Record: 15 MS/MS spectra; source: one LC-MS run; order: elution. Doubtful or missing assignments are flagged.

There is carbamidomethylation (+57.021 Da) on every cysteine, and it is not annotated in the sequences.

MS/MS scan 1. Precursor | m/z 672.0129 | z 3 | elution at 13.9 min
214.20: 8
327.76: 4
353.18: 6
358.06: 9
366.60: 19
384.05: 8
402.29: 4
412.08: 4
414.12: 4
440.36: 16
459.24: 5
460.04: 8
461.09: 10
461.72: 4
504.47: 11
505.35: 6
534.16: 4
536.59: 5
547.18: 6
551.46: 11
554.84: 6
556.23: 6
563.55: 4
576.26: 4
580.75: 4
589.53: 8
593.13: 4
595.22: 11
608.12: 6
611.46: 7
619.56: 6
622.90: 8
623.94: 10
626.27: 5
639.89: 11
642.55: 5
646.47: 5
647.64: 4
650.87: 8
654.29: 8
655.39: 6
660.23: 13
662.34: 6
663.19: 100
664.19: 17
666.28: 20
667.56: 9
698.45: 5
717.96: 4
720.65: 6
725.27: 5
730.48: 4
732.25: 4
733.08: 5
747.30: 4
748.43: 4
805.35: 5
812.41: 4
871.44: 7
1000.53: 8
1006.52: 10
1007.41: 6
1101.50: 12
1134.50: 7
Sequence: RGVAPNHFQTSAGNCLRK with an M+1 precursor
ID confidence: 99%
Could also be: none
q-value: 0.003
Matched peaks:
576.26,y4
747.30,y6
1006.52,y9
1134.50,y10
214.20,b2
384.05,b4
595.22,b6
732.25,b7
366.60,b7++
440.36,b8++
504.47,b9++
554.84,b10++
662.34,b13++
589.53,b11-H2O++

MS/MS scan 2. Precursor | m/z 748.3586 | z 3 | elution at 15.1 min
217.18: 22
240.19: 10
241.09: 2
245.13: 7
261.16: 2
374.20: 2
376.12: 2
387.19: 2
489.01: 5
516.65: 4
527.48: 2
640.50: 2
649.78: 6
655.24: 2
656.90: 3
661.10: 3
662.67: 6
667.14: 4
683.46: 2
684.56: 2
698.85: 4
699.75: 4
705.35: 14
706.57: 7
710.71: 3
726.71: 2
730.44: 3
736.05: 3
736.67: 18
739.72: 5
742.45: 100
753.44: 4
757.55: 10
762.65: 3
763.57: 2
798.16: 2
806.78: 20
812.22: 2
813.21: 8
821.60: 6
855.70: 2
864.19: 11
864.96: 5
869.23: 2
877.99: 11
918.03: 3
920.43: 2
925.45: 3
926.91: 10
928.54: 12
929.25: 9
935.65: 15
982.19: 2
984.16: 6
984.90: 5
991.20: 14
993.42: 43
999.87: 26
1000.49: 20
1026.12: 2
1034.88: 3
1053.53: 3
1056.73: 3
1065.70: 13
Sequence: LMEDLQSEEDKGN[+0.9840]HQNKVK
ID confidence: 80%
Could also be: LMEDLQSEEDKGNHQN[+0.9840]KVK (10%)
The peaks do not settle the modification site.
Matched peaks under the best match:
753.44,y6
925.45,y8
1053.53,y9
527.48,y9++
757.55,y13++
821.60,y14++
877.99,y15++
1065.70,y18++
245.13,b2
730.44,b6
928.54,b8-H2O
929.25,b8-NH3
217.18,a2
935.65,y16++ or b16++
991.20,y17-H2O++ or b17-NH3++
999.87,y17++ or b17++
742.45,prec-H2O+++

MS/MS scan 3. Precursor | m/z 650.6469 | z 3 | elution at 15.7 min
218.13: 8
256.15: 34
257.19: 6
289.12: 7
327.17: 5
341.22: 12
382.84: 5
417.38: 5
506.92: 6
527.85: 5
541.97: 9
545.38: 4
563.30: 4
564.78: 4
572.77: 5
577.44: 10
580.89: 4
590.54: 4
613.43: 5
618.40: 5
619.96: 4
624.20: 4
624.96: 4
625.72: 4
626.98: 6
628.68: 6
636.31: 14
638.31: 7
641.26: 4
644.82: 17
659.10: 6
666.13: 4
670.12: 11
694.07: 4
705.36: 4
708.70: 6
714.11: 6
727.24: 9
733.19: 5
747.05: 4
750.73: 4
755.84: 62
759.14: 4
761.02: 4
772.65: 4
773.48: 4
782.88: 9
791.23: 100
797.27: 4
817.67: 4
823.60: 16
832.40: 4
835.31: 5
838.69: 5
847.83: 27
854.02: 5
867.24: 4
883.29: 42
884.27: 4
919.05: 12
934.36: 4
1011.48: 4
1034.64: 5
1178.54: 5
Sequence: LAAIAGN[+0.9840]CGTDAECKQAAK
ID confidence: 80%
Could also be: LAAIAGNCGTDAECKQAAK with an M+1 precursor (10%)
Either deamidation, or the instrument picked a heavier isotope.
Matched peaks under the best match:
218.13,y2
289.12,y3
417.38,y4
545.38,y5
705.36,y6
1178.54,y11
670.12,y12++
727.24,y13++
755.84,y14++
791.23,y15++
847.83,y16++
883.29,y17++
919.05,y18++
256.15,b3
341.22,a4 or y9+++
644.82,prec-H2O+++

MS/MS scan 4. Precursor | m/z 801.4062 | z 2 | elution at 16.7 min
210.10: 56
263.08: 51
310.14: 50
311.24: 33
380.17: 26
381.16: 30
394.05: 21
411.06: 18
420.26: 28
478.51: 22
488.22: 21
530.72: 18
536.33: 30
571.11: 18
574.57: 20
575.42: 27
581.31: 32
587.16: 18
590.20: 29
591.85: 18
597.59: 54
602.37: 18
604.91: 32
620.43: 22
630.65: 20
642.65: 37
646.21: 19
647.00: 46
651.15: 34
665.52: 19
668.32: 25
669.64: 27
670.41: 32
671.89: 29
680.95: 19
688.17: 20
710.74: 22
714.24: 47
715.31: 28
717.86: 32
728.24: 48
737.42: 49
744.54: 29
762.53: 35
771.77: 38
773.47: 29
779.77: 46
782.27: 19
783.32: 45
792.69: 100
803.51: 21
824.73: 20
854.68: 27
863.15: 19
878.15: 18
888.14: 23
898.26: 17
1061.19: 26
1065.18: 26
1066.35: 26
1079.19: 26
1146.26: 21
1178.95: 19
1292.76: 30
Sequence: MMMQSGRKDILYK with an M+1 precursor
ID confidence: 98%
Could also be: none
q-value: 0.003
Matched peaks:
310.14,y2
536.33,y4
263.08,b2
394.05,b3
792.69,prec-NH3++

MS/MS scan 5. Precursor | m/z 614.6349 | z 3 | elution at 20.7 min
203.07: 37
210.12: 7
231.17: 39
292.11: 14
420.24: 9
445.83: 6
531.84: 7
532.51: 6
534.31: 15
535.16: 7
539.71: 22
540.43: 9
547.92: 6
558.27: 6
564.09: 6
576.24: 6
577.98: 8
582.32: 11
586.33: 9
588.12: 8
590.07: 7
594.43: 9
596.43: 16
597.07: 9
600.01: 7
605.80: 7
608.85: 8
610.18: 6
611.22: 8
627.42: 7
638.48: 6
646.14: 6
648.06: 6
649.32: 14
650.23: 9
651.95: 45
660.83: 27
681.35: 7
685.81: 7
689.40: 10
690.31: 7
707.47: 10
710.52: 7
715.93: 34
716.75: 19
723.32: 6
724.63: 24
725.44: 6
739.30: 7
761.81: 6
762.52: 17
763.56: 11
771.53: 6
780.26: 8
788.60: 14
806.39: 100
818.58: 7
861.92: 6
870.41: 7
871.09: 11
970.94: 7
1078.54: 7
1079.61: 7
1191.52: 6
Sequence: TEYQQLSTKLDQACR with an M+1 precursor
ID confidence: 99%
Could also be: none
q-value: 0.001
Matched peaks:
534.31,y4
649.32,y5
762.52,y6
445.83,y7++
1078.54,y9
539.71,y9++
596.43,y10++
660.83,y11++
724.63,y12++
806.39,y13++
870.41,y14++
231.17,b2
597.07,b10++
203.07,a2
588.12,b10-H2O++ or y10-NH3++
535.16,y4 isotope

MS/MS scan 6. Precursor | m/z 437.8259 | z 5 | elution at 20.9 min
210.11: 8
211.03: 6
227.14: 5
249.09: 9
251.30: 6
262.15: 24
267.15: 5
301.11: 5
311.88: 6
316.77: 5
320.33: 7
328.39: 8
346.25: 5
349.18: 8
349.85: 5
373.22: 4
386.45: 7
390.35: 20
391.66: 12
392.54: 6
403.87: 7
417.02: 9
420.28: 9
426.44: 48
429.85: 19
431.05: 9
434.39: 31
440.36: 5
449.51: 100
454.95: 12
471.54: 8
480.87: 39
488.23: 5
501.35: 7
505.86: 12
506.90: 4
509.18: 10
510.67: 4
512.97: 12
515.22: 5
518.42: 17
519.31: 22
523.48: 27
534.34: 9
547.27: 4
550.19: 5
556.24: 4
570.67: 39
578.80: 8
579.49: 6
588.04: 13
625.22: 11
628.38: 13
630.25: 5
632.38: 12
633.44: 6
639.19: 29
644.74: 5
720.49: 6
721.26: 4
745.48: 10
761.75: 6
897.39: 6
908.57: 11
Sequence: HGRLASCDIEHYLLEKSR with an M+1 precursor
ID confidence: 99%
Could also be: none
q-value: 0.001
Matched peaks:
262.15,y2
390.35,y3
519.31,y4
632.38,y5
745.48,y6
908.57,y7
454.95,y7++
523.48,y8++
588.04,y9++
391.66,b7++
897.39,b8
449.51,b8++
505.86,b9++
570.67,b10++
639.19,b11++
426.44,b11+++
720.49,b12++
480.87,b12+++
501.35,y4-H2O
578.80,y9-H2O++
518.42,b13+++ or b5-NH3
434.39,prec-H2O^5
633.44,y5 isotope

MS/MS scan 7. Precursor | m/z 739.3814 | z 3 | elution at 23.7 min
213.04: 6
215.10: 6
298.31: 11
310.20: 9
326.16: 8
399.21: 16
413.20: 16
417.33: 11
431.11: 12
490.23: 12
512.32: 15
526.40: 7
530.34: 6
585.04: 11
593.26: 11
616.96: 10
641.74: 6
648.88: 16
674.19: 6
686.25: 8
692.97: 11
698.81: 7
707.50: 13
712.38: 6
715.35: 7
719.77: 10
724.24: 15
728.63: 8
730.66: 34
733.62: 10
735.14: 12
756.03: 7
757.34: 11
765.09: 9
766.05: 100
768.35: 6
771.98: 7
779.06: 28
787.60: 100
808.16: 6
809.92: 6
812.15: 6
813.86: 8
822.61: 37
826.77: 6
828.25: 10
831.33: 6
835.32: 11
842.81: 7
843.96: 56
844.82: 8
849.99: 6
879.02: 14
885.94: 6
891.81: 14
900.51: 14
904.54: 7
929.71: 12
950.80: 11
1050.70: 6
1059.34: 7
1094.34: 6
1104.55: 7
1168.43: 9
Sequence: no confident match

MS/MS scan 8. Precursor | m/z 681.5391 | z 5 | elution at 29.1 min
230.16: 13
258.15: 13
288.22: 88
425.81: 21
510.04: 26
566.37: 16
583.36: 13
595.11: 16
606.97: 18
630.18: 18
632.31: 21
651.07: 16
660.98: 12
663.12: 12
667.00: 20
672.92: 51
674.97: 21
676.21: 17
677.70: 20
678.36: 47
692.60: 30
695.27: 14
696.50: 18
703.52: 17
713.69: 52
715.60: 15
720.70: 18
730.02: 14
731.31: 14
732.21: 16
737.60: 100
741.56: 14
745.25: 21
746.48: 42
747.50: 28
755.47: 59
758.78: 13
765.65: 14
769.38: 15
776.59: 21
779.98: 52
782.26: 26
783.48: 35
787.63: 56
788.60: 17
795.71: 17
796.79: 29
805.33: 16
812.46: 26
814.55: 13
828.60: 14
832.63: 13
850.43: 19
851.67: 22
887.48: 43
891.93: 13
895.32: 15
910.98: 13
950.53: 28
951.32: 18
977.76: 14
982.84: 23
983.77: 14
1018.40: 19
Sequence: WAKAPPVEHFDRQHFVEYFPAHFYDLR with an M+1 precursor
ID confidence: 99%
Could also be: none
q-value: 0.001
Matched peaks:
288.22,y2
566.37,y4
850.43,y6
425.81,y6++
1018.40,y8
258.15,b2
782.26,b13++
692.60,b17+++
230.16,a2

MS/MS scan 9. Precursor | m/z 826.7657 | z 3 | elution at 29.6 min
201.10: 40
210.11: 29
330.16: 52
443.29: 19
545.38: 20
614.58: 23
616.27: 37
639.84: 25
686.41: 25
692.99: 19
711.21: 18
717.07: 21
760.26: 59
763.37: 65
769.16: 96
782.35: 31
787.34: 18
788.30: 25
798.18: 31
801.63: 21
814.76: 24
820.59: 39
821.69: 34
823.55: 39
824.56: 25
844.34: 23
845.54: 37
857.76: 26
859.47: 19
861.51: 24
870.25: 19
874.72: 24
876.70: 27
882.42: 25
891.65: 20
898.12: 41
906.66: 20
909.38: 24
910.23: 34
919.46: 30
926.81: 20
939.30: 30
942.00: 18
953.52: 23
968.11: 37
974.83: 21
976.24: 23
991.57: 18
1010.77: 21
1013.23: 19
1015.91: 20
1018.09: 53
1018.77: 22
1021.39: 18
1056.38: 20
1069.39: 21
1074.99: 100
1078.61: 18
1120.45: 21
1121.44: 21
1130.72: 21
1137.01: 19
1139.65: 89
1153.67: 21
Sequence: SLELSEEKALEKEDIFAEQIR with an M+1 precursor
ID confidence: 99%
Could also be: none
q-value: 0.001
Matched peaks:
545.38,y4
616.27,y5
763.37,y6
991.57,y8
1120.45,y9
845.54,y14++
910.23,y15++
974.83,y16++
1018.09,y17++
1074.99,y18++
201.10,b2
330.16,b3
443.29,b4
788.30,b7
801.63,b14++
859.47,y7-NH3
820.59,prec-H2O+++

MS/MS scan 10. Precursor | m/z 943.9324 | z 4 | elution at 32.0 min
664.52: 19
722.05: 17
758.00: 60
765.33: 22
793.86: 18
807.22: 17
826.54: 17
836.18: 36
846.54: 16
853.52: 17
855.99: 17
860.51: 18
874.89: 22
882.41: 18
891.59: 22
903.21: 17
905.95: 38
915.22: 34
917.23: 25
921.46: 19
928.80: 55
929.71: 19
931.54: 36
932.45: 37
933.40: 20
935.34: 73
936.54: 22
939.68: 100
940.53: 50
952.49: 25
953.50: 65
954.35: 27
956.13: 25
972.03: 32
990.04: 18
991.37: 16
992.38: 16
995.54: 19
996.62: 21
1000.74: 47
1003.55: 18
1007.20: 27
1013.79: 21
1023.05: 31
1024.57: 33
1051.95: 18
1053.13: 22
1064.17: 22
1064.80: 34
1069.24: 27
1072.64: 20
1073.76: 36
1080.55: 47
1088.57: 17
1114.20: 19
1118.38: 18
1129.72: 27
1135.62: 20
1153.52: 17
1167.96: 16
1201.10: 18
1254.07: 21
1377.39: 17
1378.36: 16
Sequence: TNDQDRDSQGFIHLQMGTN[+0.9840]KFANQAGMTGFGMPR with an M+1 precursor
ID confidence: 40%
Could also be: TN[+0.9840]DQDRDSQGFIHLQMGTNKFANQAGMTGFGMPR with an M+1 precursor (20%); TNDQDRDSQGFIHLQMGTNKFAN[+0.9840]QAGMTGFGMPR with an M+1 precursor (10%)
Matched peaks under the best match:
664.52,y6
765.33,y7
953.50,y9
1024.57,y10
915.22,y17++
1129.72,y21++
932.45,b8
758.00,b13++
1023.05,b18++
1080.55,b19++
836.18,b22+++
1135.62,b20-H2O++ or y11-NH3
933.40,b8 isotope
954.35,y9 isotope

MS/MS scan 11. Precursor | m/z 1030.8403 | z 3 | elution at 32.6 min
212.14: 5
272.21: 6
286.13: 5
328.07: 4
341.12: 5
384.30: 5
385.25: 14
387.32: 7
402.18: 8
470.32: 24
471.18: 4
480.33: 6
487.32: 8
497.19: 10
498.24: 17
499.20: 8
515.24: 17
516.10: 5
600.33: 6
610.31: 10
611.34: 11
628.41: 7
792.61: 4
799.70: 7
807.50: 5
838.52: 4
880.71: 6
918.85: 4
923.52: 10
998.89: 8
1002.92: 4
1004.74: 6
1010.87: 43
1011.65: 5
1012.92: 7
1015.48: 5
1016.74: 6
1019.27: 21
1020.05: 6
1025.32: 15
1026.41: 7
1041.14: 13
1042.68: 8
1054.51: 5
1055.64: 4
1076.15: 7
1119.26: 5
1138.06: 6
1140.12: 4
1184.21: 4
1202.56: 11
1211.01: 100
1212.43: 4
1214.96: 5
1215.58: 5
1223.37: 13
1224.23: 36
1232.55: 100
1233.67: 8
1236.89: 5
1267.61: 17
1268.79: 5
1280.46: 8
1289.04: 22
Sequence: QTDGIIPSQAGWNKGDSQK[+43.0058]LMTNFGTPR
ID confidence: 20%
Could also be: QTDGIIPSQAGWNK[+43.0058]GDSQKLMTNFGTPR (10%)
The peaks do not settle the modification site.
Matched peaks under the best match:
272.21,y2
923.52,y8
1140.12,y20++
1232.55,y22++
1289.04,y23++
402.18,b4
515.24,b5
628.41,b6
1223.37,y22-H2O++
212.14,b2-H2O
328.07,b3-NH3
385.25,b4-NH3
497.19,b5-H2O
498.24,b5-NH3
610.31,b6-H2O
611.34,b6-NH3
487.32,a5
499.20,b5-NH3 isotope
516.10,b5 isotope

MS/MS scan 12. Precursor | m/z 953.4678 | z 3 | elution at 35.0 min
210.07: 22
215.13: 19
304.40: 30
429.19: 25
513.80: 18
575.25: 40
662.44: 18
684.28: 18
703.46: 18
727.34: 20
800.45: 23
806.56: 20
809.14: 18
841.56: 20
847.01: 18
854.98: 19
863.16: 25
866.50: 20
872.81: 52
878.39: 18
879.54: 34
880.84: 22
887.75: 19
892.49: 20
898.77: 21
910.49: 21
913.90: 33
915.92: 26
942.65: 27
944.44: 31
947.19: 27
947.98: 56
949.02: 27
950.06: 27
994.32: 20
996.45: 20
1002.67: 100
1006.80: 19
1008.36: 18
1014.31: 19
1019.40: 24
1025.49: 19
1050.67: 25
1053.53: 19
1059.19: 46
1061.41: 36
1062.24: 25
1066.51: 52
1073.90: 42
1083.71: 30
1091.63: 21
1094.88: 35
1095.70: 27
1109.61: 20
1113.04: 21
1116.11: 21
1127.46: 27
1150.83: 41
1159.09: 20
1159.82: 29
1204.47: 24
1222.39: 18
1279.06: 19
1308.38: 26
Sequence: LEGEIQAIHADLDETLNEYKAAEER with an M+1 precursor
ID confidence: 99%
Could also be: none
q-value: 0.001
Matched peaks:
304.40,y2
575.25,y5
866.50,y7
1109.61,y9
1222.39,y10
662.44,y11++
727.34,y12++
898.77,y15++
1002.67,y17++
1059.19,y18++
1094.88,y19++
1308.38,y23++
872.81,y23+++
429.19,b4
996.45,b18++
215.13,a2 or b4++
703.46,y6 or b13++
947.19,prec-H2O+++

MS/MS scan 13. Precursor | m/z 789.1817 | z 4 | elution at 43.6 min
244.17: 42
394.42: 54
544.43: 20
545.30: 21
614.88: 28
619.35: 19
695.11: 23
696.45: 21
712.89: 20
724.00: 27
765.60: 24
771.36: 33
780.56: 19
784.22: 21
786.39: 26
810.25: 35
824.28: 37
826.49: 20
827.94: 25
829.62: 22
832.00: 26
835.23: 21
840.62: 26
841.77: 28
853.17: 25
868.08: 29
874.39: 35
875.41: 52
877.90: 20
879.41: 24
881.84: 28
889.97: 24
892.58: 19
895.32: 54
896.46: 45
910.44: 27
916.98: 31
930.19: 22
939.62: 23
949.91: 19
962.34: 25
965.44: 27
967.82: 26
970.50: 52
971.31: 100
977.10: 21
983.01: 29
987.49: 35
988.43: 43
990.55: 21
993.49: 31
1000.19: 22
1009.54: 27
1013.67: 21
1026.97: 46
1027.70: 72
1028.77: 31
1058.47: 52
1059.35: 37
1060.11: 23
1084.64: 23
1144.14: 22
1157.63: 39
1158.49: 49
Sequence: AYLRDYLYVAQDPKDQLLLSPAYVIPK with an M+1 precursor
ID confidence: 99%
Could also be: none
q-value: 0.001
Matched peaks:
244.17,y2
619.35,y5
394.42,y7++
874.39,y8
987.49,y9
841.77,y15++
895.32,b7
1058.47,b8
1157.63,b9
614.88,b10++
1026.97,b17++
1059.35,b8 isotope

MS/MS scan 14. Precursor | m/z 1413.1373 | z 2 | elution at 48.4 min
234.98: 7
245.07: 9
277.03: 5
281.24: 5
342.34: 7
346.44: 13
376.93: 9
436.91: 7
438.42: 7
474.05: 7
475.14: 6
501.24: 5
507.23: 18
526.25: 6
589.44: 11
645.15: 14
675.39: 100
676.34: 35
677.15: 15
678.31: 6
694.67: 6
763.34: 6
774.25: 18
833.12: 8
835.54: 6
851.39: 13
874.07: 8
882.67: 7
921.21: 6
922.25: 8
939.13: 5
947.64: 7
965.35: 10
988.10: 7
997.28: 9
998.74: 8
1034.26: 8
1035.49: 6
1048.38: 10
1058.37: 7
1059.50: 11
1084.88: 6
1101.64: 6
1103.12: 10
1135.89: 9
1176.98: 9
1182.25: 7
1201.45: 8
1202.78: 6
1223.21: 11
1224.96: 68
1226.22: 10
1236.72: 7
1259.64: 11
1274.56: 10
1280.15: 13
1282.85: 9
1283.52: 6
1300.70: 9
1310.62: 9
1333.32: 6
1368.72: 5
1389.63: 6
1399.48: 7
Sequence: NFDPFTELMYEKCDIFVPAACEK with an M+1 precursor
ID confidence: 90%
Could also be: none
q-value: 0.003
Matched peaks:
507.23,y4
675.39,y6
774.25,y7
1224.96,y20++
376.93,b3
474.05,b4
851.39,b7
245.07,b2-NH3
676.34,y6 isotope

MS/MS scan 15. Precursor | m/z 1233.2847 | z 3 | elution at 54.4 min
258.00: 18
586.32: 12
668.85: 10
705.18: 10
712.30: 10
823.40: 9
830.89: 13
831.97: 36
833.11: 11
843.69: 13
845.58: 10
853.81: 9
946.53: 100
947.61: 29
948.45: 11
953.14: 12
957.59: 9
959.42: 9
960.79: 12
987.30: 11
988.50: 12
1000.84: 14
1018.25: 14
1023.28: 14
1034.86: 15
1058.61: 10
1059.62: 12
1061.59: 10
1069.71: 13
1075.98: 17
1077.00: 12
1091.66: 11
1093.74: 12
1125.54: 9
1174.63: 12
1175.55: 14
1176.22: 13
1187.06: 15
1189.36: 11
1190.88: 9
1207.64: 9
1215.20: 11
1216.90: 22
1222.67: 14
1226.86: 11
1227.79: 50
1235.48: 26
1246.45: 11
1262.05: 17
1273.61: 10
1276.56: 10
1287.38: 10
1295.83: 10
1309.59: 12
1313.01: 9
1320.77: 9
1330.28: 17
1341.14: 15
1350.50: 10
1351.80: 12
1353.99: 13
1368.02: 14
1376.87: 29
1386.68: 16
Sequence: AGELTEEDFDKIVTIMQNPSQYKIPNWFLNR with an M+1 precursor
ID confidence: 90%
Could also be: none
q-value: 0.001
Matched peaks:
946.53,y7
1059.62,y8
1350.50,y10
953.14,y15++
1125.54,y18++
1295.83,y21++
1075.98,y26+++
258.00,b3
1235.48,b11
960.79,b17++
712.30,b7-H2O
1018.25,b18++ or y16++
947.61,y7 isotope

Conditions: Material from Caenorhabditis elegans was analysed. Sample details: strain: N2; genotype: wild type; material: whole worms; time: young adult; extract: amyloid enrichment (water-recovered, NaCl-precipitated insoluble fraction). Proteolysis was carried out with trypsin. Peptides were fragmented with HCD and the spectra were recorded on Orbitrap Fusion Lumos. Low-resolution MS/MS; allow 0.5 m/z on fragment masses.